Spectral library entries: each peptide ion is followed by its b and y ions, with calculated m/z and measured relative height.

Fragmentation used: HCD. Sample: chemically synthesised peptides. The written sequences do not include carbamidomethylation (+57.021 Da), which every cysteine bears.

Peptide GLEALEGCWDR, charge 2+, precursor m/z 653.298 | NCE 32
> m/z:171.113 y:76 assignment:b2
> m/z:175.119 y:32 assignment:y1
> m/z:290.146 y:9 assignment:y2
> m/z:300.155 y:51 assignment:b3
> m/z:371.193 y:34 assignment:b4
> m/z:411.664 y:1 assignment:y6²⁺
> m/z:468.206 y:3 assignment:y7²⁺
> m/z:476.225 y:12 assignment:y3
> m/z:484.277 y:7 assignment:b5
> m/z:613.319 y:2 assignment:b6
> m/z:636.256 y:12 assignment:y4
> m/z:670.341 y:1 assignment:b7
> m/z:693.277 y:100 assignment:y5
> m/z:822.320 y:96 assignment:y6
> m/z:830.371 y:1 assignment:b8
> m/z:935.404 y:55 assignment:y7
> m/z:1006.441 y:51 assignment:y8
> m/z:1135.484 y:20 assignment:y9

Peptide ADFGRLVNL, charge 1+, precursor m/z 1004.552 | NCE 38
> m/z:187.071 y:3 assignment:b2
> m/z:246.145 y:7 assignment:y2
> m/z:334.140 y:10 assignment:b3
> m/z:345.213 y:2 assignment:y3
> m/z:391.161 y:8 assignment:b4
> m/z:547.262 y:32 assignment:b5
> m/z:614.398 y:4 assignment:y5
> m/z:660.346 y:6 assignment:b6
> m/z:671.420 y:6 assignment:y6
> m/z:759.415 y:8 assignment:b7
> m/z:818.488 y:100 assignment:y7
> m/z:873.458 y:7 assignment:b8

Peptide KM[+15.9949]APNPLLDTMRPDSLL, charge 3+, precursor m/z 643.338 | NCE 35
> m/z:132.102 y:71 assignment:y1
> m/z:245.186 y:17 assignment:y2
> m/z:276.138 y:3 assignment:b2
> m/z:279.639 y:4 assignment:b5²⁺
> m/z:328.165 y:12 assignment:b6²⁺
> m/z:347.175 y:4 assignment:b3
> m/z:544.298 y:10 assignment:y5
> m/z:558.270 y:100 assignment:b5
> m/z:692.857 y:4 assignment:b12²⁺
> m/z:768.407 y:11 assignment:b7
> m/z:798.897 y:11 assignment:b14²⁺
> m/z:831.439 y:8 assignment:y7
> m/z:842.413 y:25 assignment:b15²⁺
> m/z:881.491 y:3 assignment:b8
> m/z:898.955 y:9 assignment:b16²⁺
> m/z:932.487 y:10 assignment:y8
> m/z:1047.514 y:20 assignment:y9
> m/z:1160.598 y:15 assignment:y10

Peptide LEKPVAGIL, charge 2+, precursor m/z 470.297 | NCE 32
> m/z:132.102 y:91 assignment:y1
> m/z:243.134 y:16 assignment:b2
> m/z:245.186 y:11 assignment:y2
> m/z:302.207 y:1 assignment:y3
> m/z:348.208 y:5 assignment:b7²⁺
> m/z:371.229 y:4 assignment:b3
> m/z:373.245 y:1 assignment:y4
> m/z:404.750 y:1 assignment:b8²⁺
> m/z:468.282 y:1 assignment:b4
> m/z:569.366 y:10 assignment:y6
> m/z:638.387 y:8 assignment:b6
> m/z:695.409 y:100 assignment:b7
> m/z:697.461 y:27 assignment:y7
> m/z:808.493 y:26 assignment:b8
> m/z:826.503 y:8 assignment:y8

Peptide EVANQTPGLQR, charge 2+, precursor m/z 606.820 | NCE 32
> m/z:175.119 y:7 assignment:y1
> m/z:229.118 y:15 assignment:b2
> m/z:285.672 y:4 assignment:y5²⁺
> m/z:300.155 y:4 assignment:b3
> m/z:303.178 y:7 assignment:y2
> m/z:336.195 y:1 assignment:y6²⁺
> m/z:400.225 y:1 assignment:y7²⁺
> m/z:414.198 y:3 assignment:b4
> m/z:416.262 y:2 assignment:y3
> m/z:457.246 y:1 assignment:y8²⁺
> m/z:473.283 y:7 assignment:y4
> m/z:492.765 y:1 assignment:y9²⁺
> m/z:542.257 y:2 assignment:b5
> m/z:570.336 y:100 assignment:y5
> m/z:643.305 y:1 assignment:b6
> m/z:671.383 y:34 assignment:y6
> m/z:799.442 y:14 assignment:y7
> m/z:913.485 y:15 assignment:y8
> m/z:984.522 y:23 assignment:y9
> m/z:1083.591 y:1 assignment:y10

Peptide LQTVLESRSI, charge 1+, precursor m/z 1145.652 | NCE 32
> m/z:242.150 y:7 assignment:b2
> m/z:343.198 y:18 assignment:b3
> m/z:442.266 y:16 assignment:b4
> m/z:462.267 y:50 assignment:y4
> m/z:904.510 y:7 assignment:y8
> m/z:927.526 y:19 assignment:b8
> m/z:1032.568 y:100 assignment:y9

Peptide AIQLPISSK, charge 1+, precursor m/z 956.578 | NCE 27
> m/z:185.128 y:2 assignment:b2
> m/z:313.187 y:36 assignment:b3
> m/z:321.177 y:6 assignment:y3
> m/z:426.271 y:18 assignment:b4
> m/z:523.324 y:7 assignment:b5
> m/z:531.314 y:100 assignment:y5
> m/z:636.408 y:7 assignment:b6
> m/z:644.398 y:18 assignment:y6
> m/z:723.440 y:6 assignment:b7
> m/z:772.456 y:10 assignment:y7
> m/z:810.472 y:5 assignment:b8

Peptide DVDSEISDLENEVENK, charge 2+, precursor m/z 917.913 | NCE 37
> m/z:147.113 y:24 assignment:y1
> m/z:215.103 y:100 assignment:b2
> m/z:261.156 y:47 assignment:y2
> m/z:330.130 y:54 assignment:b3
> m/z:390.198 y:34 assignment:y3
> m/z:417.162 y:22 assignment:b4
> m/z:489.267 y:33 assignment:y4
> m/z:546.204 y:15 assignment:b5
> m/z:618.309 y:13 assignment:y5
> m/z:732.352 y:22 assignment:y6
> m/z:861.395 y:13 assignment:y7
> m/z:974.479 y:28 assignment:y8
> m/z:1176.538 y:42 assignment:y10

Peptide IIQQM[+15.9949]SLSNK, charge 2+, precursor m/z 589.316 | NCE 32
> m/z:147.113 y:80 assignment:y1
> m/z:227.175 y:55 assignment:b2
> m/z:261.156 y:24 assignment:y2
> m/z:476.232 y:48 assignment:y8²⁺
> m/z:548.304 y:29 assignment:y5
> m/z:695.339 y:24 assignment:y6
> m/z:951.456 y:100 assignment:y8
> m/z:1064.541 y:22 assignment:y9

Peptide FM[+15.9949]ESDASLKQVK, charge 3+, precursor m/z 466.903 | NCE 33
> m/z:147.113 y:100 assignment:y1
> m/z:246.181 y:32 assignment:y2
> m/z:251.671 y:5 assignment:y4²⁺
> m/z:295.111 y:43 assignment:b2
> m/z:308.213 y:16 assignment:y5²⁺
> m/z:351.729 y:36 assignment:y6²⁺
> m/z:374.240 y:41 assignment:y3
> m/z:387.248 y:98 assignment:y7²⁺
> m/z:424.154 y:12 assignment:b3
> m/z:444.761 y:21 assignment:y8²⁺
> m/z:488.277 y:77 assignment:y9²⁺
> m/z:502.335 y:90 assignment:y4
> m/z:511.186 y:5 assignment:b4
> m/z:552.798 y:86 assignment:y10²⁺
> m/z:615.419 y:40 assignment:y5
> m/z:626.213 y:12 assignment:b5
> m/z:626.316 y:57 assignment:y11²⁺
> m/z:702.451 y:61 assignment:y6
> m/z:773.488 y:28 assignment:y7
> m/z:888.515 y:29 assignment:y8
> m/z:975.547 y:33 assignment:y9

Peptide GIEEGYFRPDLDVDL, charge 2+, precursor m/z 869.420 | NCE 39
> m/z:132.102 y:36 assignment:y1
> m/z:171.113 y:100 assignment:b2
> m/z:247.129 y:60 assignment:y2
> m/z:300.155 y:20 assignment:b3
> m/z:346.197 y:2 assignment:y3
> m/z:429.198 y:3 assignment:b4
> m/z:486.219 y:2 assignment:b5
> m/z:525.256 y:1 assignment:b9²⁺
> m/z:649.283 y:3 assignment:b6
> m/z:786.388 y:5 assignment:y7
> m/z:942.489 y:9 assignment:y8
> m/z:952.452 y:13 assignment:b8
> m/z:1089.557 y:16 assignment:y9
> m/z:1164.532 y:32 assignment:b10
> m/z:1252.621 y:6 assignment:y10
> m/z:1277.616 y:3 assignment:b11
> m/z:1309.642 y:22 assignment:y11
> m/z:1392.643 y:61 assignment:b12
> m/z:1438.685 y:12 assignment:y12
> m/z:1491.711 y:1 assignment:b13
> m/z:1567.728 y:8 assignment:y13
> m/z:1606.738 y:5 assignment:b14

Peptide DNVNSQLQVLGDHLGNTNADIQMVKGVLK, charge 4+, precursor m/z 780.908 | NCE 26
> m/z:147.113 y:8 assignment:y1
> m/z:230.077 y:100 assignment:b2
> m/z:260.197 y:6 assignment:y2
> m/z:329.146 y:26 assignment:b3
> m/z:416.287 y:3 assignment:y4
> m/z:443.188 y:7 assignment:b4
> m/z:451.778 y:2 assignment:y8²⁺
> m/z:508.320 y:6 assignment:y9²⁺
> m/z:530.221 y:6 assignment:b5
> m/z:544.382 y:3 assignment:y5
> m/z:565.834 y:2 assignment:y10²⁺
> m/z:613.337 y:2 assignment:y17³⁺
> m/z:651.679 y:2 assignment:y18³⁺
> m/z:670.686 y:13 assignment:y19³⁺
> m/z:708.381 y:13 assignment:y20³⁺
> m/z:741.404 y:8 assignment:y21³⁺
> m/z:767.386 y:9 assignment:b14²⁺
> m/z:774.491 y:5 assignment:y7
> m/z:784.090 y:15 assignment:y22³⁺
> m/z:794.430 y:6 assignment:y15²⁺
> m/z:821.784 y:21 assignment:y23³⁺
> m/z:850.972 y:3 assignment:y16²⁺
> m/z:864.471 y:14 assignment:y24³⁺
> m/z:893.481 y:24 assignment:y25³⁺
> m/z:902.549 y:5 assignment:y8
> m/z:919.501 y:4 assignment:y17²⁺
> m/z:921.456 y:4 assignment:b26³⁺
> m/z:931.496 y:33 assignment:y26³⁺
> m/z:954.479 y:4 assignment:b27³⁺
> m/z:960.464 y:4 assignment:b18²⁺
> m/z:964.518 y:11 assignment:y27³⁺
> m/z:1002.533 y:4 assignment:y28³⁺
> m/z:1005.525 y:12 assignment:y19²⁺
> m/z:1062.068 y:10 assignment:y20²⁺
> m/z:1111.602 y:8 assignment:y21²⁺
> m/z:1175.631 y:6 assignment:y22²⁺
> m/z:1232.173 y:4 assignment:y23²⁺